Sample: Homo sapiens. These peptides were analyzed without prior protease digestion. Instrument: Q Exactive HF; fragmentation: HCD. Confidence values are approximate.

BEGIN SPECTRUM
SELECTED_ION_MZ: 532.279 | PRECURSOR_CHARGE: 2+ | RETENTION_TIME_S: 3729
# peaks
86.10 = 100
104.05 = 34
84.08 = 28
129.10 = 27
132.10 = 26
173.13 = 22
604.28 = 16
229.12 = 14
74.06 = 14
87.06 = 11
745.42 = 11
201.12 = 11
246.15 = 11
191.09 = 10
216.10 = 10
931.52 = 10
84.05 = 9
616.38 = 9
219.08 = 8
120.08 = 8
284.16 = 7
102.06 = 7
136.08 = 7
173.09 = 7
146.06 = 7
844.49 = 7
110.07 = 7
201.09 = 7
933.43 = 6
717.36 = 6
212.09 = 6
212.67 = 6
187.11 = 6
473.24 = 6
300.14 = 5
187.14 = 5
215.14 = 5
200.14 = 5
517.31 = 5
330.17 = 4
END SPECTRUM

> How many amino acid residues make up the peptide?
9 residues in total.

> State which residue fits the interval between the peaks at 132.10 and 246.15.
The interval measures 114.05 and matches asparagine (N), residue mass 114.04.

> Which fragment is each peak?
[(132.10, "y1"), (246.15, "y2"), (473.24, "b4"), (604.28, "b5"), (717.36, "b6"), (229.12, "y2-NH3"), (330.17, "y3-NH3"), (187.14, "internal LT-CO"), (215.14, "internal LT"), (216.10, "internal SQ"), (74.06, "Imm-T"), (84.05, "Imm-E-H2O"), (84.08, "Imm-K-NH3"), (86.10, "Imm-L/I"), (87.06, "Imm-N"), (102.06, "Imm-E"), (104.05, "Imm-M")]

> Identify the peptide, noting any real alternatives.
1) KESQMLTNL | 99%